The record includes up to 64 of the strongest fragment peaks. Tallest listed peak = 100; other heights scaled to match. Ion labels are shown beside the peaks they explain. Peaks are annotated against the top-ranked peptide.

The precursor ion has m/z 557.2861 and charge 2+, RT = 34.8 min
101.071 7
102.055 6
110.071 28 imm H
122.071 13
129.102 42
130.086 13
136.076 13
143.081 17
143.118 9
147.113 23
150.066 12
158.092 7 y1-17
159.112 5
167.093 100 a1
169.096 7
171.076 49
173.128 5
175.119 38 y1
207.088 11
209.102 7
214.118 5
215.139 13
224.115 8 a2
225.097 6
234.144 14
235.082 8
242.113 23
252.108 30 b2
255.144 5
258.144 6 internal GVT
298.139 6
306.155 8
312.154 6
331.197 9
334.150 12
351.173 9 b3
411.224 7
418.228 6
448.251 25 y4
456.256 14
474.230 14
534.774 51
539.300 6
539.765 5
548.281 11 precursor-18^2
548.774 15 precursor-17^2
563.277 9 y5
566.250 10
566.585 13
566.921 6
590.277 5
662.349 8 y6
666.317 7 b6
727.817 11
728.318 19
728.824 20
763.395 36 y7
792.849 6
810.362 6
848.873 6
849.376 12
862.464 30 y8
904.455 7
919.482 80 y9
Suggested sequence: H(cam)GVTVDATTR, toss-up, 60%; alternatively (cam)-HGVTVDATTR, long shot, 30%
Source protein: Ankyrin-1 (Ank1, Q02357)
Residues: 686-695
Protein's organism: Mus musculus

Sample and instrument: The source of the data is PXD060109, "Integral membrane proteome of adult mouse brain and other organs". The origin of the sample is Mus musculus. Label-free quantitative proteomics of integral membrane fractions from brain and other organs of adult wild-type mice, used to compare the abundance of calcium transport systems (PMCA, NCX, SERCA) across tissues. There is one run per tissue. The sample: genotype: wild type; material: lung; extract: integral membrane fraction (carbonate-extracted); time: adult. Peptides were produced with trypsin as the protease.